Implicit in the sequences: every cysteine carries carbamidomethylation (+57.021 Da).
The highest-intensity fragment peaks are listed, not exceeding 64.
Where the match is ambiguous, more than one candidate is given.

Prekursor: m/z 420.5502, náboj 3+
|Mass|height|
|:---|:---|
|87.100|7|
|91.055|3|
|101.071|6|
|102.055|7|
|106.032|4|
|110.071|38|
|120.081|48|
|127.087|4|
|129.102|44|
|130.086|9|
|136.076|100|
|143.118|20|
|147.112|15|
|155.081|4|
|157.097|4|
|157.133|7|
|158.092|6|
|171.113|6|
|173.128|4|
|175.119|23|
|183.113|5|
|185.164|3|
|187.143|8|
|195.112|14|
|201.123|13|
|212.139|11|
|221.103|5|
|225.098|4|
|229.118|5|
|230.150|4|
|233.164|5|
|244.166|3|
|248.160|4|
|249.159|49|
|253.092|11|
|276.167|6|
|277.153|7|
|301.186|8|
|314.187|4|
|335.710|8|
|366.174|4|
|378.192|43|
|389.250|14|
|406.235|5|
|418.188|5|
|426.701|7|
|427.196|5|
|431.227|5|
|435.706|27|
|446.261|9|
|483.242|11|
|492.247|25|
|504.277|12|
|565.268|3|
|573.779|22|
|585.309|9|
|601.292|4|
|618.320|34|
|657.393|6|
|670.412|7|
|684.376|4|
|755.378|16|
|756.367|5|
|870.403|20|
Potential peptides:
1. LYLDHNN[Deamidated]LTR, 99%
Calculated mass: 1258.6306 Da; From protein: Fibromodulin (FMOD, Q06828); Observed mass: 1258.629 Da; Order not shown by the fragments: none
Peaks accounted for: 110.07 = imm. H, 136.08 = imm. Y, 158.09 = y1-NH3+, 175.12 = y1+, 201.12 = int. LD-CO, 225.10 = int. DH-CO, 229.12 = int. LD, 249.16 = a2+, 253.09 = int. DH, 276.17 = y2+, 277.15 = b2+, 366.17 = int. LDH, 378.19 = y6++, 389.25 = y3+, 426.70 = y7-H2O++, 427.20 = b7-H2O++, 435.71 = y7++, 483.24 = y8-H2O++, 492.25 = y8++, 504.28 = y4+, 565.27 = y9-NH3++, 573.78 = y9++, 601.29 = y5-NH3+, 618.32 = y5+, 755.38 = y6+, 756.37 = b6+, 870.40 = y7+

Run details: The sample is from Homo sapiens. Conditions of this sample: material: lung tissue; clinical group: lung adenocarcinoma tumor; method: nanoLC-MS/MS, Q Exactive Plus, data-dependent, label-free. The proteins had been digested by trypsin. The technique used to fragment the peptides was HCD.